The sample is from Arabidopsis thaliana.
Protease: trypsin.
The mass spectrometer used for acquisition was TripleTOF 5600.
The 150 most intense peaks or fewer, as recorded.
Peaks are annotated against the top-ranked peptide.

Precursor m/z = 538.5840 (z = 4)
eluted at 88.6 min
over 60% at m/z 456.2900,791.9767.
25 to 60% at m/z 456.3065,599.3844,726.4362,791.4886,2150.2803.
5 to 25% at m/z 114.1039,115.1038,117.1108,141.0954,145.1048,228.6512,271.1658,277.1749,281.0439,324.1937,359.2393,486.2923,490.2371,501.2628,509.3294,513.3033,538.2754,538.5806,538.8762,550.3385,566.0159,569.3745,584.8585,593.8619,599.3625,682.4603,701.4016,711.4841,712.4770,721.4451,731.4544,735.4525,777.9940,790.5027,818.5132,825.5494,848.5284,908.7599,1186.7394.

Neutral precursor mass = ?
In daltons, 2150.307, from (m/z − 1.00728) × 4.

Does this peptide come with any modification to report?
Yes, specifically an iTRAQ 4-plex tag on the N-terminus.

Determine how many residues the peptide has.
Peptide length = 18 residues.

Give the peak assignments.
[(359.2393, "y3"), (456.2900, "y4"), (228.6512, "y4 2+"), (569.3745, "y5"), (682.4603, "y6"), (599.3844, "b4"), (712.4770, "b5"), (825.5494, "b6"), (550.3385, "b8 2+"), (593.8619, "b9 2+"), (791.9767, "b13 2+"), (848.5284, "b14 2+"), (566.0159, "b14 3+"), (584.8585, "b9-H2O 2+"), (726.4362, "b12-H2O 2+"), (538.5806, "parent 4+"), (114.1039, "reporter"), (115.1038, "reporter"), (117.1108, "reporter")]

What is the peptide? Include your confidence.
(itraq4)-LVELLLHHSPSVLIPALR - very strong, 99%

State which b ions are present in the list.
b4, b5, b6, b8, b9, b13 and b14.

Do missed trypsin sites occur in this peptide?
Missed cleavages: none.

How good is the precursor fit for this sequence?
Against the calculated m/z of 538.5838, the error is +0.4 ppm.